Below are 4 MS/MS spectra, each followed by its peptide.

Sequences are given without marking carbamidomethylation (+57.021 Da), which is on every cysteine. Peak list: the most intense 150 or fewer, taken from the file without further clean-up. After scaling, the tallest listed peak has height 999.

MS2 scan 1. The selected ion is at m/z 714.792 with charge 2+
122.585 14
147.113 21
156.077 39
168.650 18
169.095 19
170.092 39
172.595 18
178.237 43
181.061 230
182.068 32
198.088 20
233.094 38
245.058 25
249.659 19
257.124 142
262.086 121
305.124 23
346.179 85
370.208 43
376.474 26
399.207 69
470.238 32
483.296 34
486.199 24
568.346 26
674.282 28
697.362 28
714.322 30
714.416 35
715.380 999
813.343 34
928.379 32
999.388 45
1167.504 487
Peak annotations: 147.113 y1, 198.088 b2-64, 245.058 b2-17, 262.086 b2, 813.343 y6, 928.379 y7, 1167.504 y10
Match: NM(ox)PAADMEQYDK [fairly confident, 90%]

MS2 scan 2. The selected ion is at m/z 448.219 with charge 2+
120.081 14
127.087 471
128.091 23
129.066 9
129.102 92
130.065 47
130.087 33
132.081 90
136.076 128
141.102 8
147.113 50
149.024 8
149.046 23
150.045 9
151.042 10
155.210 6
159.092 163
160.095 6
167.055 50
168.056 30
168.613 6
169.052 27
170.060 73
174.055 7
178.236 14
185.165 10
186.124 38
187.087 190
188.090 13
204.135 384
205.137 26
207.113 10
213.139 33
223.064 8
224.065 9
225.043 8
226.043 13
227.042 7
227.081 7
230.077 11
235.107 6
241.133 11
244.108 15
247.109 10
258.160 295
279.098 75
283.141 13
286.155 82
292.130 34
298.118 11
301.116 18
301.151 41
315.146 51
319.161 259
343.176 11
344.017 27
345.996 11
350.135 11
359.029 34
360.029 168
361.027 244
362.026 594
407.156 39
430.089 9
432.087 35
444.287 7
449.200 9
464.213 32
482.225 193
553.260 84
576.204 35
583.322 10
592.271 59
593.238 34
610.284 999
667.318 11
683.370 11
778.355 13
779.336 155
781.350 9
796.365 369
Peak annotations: 129.066 int. GA, 129.102 y1-18, 130.087 y1-17, 136.076 imm. Y, 147.113 y1, 159.092 imm. W, 160.095 imm. W isotope, 186.124 y2-18, 204.135 y2, 205.137 y2 isotope, 207.113 int. AY-28, 235.107 int. AY, 244.108 int. WG, 258.160 a2, 279.098 int. YD, 286.155 b2, 292.130 int. GAY, 301.151 y3-18, 315.146 int. WGA, 319.161 y3, 343.176 b3, 350.135 int. AYD, 407.156 int. GAYD, 464.213 y4-18, 482.225 y4, 553.260 y5, 592.271 y6-18, 610.284 y6, 778.355 y7-18, 779.336 y7-17, 796.365 y7
Match: VWGAYDGK [confident, 99%]

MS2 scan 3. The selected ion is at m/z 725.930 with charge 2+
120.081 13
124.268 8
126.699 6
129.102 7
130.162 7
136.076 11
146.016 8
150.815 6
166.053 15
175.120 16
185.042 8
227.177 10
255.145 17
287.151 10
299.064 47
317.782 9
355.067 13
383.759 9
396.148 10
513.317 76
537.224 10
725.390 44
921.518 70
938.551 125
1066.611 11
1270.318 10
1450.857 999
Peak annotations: 120.081 imm. F, 175.120 y1, 227.177 b2, 255.145 y2-17, 513.317 y4, 921.518 y8, 938.551 b8, 1066.611 b9, 1450.857 prec
Match: ILFRPVPDQLPR [fairly confident, 90%]

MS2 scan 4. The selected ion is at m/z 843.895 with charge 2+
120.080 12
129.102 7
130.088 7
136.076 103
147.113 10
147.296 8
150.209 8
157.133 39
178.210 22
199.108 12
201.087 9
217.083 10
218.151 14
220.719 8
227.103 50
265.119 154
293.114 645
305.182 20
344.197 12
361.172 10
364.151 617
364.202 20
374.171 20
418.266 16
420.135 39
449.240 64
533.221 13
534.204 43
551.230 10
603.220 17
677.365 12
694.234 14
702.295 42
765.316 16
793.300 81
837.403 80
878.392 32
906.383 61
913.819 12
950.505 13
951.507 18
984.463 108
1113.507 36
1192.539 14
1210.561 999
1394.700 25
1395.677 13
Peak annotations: 120.080 imm. F, 129.102 y1-18, 130.088 y1-17, 136.076 imm. Y, 147.113 y1, 199.108 int. PE-28, 201.087 int. EA, 218.151 y2, 227.103 int. PE, 265.119 a2, 293.114 b2, 305.182 y3, 364.151 b3, 374.171 int. PEF, 418.266 y4, 420.135 int. CCV, 533.221 int. CCVL, 534.204 int. PEFC, 677.365 y6, 694.234 int. PEFCC, 793.300 int. PEFCCV, 837.403 y7, 984.463 y8, 1113.507 y9, 1192.539 y10-18, 1210.561 y10
Match: YEAIPEFCCVLSAK [confident, 99%]

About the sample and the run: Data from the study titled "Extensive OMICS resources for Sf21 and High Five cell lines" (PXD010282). Species listed for the study: Spodoptera frugiperda and Trichoplusia ni. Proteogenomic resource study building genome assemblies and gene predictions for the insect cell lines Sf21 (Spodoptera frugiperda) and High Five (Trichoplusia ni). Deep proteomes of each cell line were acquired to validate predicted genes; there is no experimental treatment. For digestion, trypsin was used. Fragments with a clear isotope pattern were recalculated as singly charged ions.